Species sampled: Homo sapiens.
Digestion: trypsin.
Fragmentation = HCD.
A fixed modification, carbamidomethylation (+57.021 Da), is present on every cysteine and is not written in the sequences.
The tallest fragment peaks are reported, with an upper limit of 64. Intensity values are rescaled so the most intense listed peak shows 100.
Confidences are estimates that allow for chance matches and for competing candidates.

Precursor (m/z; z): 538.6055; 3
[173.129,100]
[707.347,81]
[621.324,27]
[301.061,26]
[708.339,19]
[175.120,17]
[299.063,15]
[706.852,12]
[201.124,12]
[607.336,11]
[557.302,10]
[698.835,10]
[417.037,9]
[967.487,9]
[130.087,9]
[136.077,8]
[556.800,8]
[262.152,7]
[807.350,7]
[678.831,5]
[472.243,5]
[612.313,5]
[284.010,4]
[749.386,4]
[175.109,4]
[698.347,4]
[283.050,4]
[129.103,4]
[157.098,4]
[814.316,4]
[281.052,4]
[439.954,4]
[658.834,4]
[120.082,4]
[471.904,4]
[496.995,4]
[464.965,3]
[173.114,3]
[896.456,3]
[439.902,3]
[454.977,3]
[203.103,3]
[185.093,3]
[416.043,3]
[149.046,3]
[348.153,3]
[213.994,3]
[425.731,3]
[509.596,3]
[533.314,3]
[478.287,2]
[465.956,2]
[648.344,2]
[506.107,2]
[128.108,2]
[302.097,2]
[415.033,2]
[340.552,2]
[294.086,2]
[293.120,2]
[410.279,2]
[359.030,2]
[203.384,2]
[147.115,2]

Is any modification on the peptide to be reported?
Yes, record deamidation on Q5.

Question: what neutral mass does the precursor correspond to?
Evaluating 3 × (m/z − 1.00728) gives 1612.795 Da.

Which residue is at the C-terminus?
Arginine, R.

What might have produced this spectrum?
SLGDQ(deam)YVKDEFRR
How sure: 0.99

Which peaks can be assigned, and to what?
m/z 175.120: y1
m/z 478.287: y3
m/z 607.336: y4
m/z 425.731: y6++
m/z 556.800: y8++
m/z 621.324: y9++
m/z 678.831: y10++
m/z 707.347: y11++
m/z 509.596: y12+++
m/z 201.124: b2
m/z 612.313: y9-H2O++
m/z 698.347: y11-H2O++
m/z 698.835: y11-NH3++
m/z 173.129: a2
m/z 472.243: int. VKDE
m/z 120.082: immonium F
m/z 136.077: immonium Y
m/z 557.302: y8++ isotope